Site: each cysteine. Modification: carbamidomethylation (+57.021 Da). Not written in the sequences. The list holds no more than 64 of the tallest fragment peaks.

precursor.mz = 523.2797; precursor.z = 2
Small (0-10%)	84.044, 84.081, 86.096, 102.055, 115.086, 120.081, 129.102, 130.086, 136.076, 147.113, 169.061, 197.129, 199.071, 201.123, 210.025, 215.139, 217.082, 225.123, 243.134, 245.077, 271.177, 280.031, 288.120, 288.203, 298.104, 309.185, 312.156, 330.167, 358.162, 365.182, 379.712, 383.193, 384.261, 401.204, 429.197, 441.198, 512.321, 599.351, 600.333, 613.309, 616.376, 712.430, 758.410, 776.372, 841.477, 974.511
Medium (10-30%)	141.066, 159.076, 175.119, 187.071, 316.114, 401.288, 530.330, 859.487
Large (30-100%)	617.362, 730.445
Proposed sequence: ASEDLEIIR
Chance of being right: 0.99
Modifications: none; Error: -0.3 ppm; Intensity explained: 26%; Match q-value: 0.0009; Taxon: Pisum sativum
Explained peaks:
84.044,imm. E-H2O
86.096,imm. L/I
102.055,imm. E
141.066,b(2)-H2O
159.076,b(2)
175.119,y(1)
271.177,y(2)-NH3
288.120,b(3)
288.203,y(2)
358.162,int(EDL)
384.261,y(3)-NH3
401.288,y(3)
512.321,y(4)-H2O
530.330,y(4)
974.511,y(8)

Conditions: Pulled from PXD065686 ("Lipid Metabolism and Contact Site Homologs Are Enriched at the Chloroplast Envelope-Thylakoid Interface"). organism=Lathyrus oleraceus. Cleaved with trypsin. The peptides were measured on Orbitrap Eclipse.